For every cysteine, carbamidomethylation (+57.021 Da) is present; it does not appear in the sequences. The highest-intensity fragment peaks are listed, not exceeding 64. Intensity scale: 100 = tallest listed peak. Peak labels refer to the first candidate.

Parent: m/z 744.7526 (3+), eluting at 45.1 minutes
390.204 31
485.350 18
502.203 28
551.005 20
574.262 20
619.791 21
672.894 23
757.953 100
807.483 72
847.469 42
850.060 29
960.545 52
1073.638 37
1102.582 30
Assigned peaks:
| m/z | ion |
|---|---|
| 390.204 | y4 |
| 672.894 | y13++ |
| 757.953 | y15++ |
| 807.483 | y16++ |
| 847.469 | y8 |
| 960.545 | y9 |
| 1073.638 | y10 |
Top hit: EFNEVVGITGLILTKLDGSAR
Confidence: highly likely, 90%
Modifications: none
Formula: C99H166N26O32
Precursor mass error: +8.9 ppm
Share of listed intensity explained: 68%
Bond coverage: 7 of 20
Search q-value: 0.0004
Observed mass: 2231.236 Da
Order taken from the database: E1-V5, G7-I8, T9-L11, T14-D17, G18-R21

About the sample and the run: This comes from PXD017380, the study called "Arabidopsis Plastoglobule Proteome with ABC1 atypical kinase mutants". The sample derives from Arabidopsis thaliana. Experimental condition: strain: Col-0; time: 2.5 weeks growth; medium: soil, 16 hour photoperiod. Enzyme used for proteolysis: trypsin. Analysis was carried out on Q Exactive.